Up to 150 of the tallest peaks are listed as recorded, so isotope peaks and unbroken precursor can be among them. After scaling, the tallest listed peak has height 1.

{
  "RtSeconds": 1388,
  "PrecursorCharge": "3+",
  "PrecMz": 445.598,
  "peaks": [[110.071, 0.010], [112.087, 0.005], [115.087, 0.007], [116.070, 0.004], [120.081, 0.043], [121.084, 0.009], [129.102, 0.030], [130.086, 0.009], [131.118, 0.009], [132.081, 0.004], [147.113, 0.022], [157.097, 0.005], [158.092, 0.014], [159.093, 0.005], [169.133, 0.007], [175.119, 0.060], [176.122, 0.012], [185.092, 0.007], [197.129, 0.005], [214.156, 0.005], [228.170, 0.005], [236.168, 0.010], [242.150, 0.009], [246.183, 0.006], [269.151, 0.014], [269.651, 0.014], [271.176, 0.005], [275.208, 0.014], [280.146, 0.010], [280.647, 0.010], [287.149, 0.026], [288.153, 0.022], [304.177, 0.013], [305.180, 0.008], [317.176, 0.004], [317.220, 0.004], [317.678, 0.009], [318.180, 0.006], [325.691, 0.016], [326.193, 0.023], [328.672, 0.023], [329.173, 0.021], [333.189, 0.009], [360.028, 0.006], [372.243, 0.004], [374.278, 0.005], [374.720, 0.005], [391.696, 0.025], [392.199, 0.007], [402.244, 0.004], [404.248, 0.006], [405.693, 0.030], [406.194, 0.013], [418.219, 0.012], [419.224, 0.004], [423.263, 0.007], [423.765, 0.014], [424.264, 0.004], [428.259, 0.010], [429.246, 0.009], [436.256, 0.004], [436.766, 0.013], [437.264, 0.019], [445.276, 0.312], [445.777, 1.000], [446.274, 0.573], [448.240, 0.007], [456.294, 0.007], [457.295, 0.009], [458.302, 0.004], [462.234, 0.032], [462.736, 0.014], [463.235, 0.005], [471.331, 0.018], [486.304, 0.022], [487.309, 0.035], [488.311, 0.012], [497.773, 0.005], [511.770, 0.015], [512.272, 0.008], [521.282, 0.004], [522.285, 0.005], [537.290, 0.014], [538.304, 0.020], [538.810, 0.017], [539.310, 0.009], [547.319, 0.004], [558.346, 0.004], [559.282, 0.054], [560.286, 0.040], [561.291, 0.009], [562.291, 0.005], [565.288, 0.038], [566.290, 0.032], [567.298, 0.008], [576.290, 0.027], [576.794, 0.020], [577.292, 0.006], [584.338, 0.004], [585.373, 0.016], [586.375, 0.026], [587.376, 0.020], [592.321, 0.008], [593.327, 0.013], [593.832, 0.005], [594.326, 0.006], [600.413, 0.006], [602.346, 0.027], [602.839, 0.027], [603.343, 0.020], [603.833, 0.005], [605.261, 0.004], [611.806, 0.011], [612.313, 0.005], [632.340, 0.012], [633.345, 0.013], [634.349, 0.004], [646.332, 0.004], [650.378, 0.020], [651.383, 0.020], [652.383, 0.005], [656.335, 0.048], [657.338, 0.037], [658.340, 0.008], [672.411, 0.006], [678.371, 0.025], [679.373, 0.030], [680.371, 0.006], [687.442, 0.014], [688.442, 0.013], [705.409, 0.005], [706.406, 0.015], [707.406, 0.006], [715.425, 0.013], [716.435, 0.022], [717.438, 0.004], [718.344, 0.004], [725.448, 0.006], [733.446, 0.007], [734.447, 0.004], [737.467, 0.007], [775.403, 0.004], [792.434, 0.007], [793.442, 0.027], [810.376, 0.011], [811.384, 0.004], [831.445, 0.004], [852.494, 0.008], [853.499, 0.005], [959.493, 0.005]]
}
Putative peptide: IQQIDHIGIAVK 90%
Mods: none; Cleavages seen: 7 of 11; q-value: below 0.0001; Organism: Akkermansia muciniphila
Fragment matches:
mz,ion
110.071,H immonium
129.102,y1-H2O
130.086,y1-NH3
147.113,y1
214.156,a2
228.170,y2-H2O
242.150,b2
246.183,y2
317.220,y3
547.319,y10(2+)
600.413,y6
602.346,y11-H2O(2+)
602.839,y11-NH3(2+)
603.343,y11-NH3(2+) 13C
737.467,y7
852.494,y8
853.499,y8 13C
Probably mixed in: FRNFLPPESAR/3 at m/z 445.24, with y1 175.119, b2 304.177, y3 333.189, b3 418.219, y4 462.234, y5 559.282, b4 565.288, y6 656.335, b5 678.371

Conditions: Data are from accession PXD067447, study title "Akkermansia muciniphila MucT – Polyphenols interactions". Taxonomy: Akkermansia muciniphila ATCC BAA-835. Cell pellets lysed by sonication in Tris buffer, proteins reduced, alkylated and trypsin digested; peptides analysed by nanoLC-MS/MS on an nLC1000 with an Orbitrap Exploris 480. Experimental condition: strain: MucT (ATCC BAA-835); material: cells; medium: basal medium; treatment: vehicle control; time: 21 h. The peptides come from proteins digested with trypsin. The peptide ions were fragmented by HCD; the mass spectrometer was Orbitrap Exploris 480.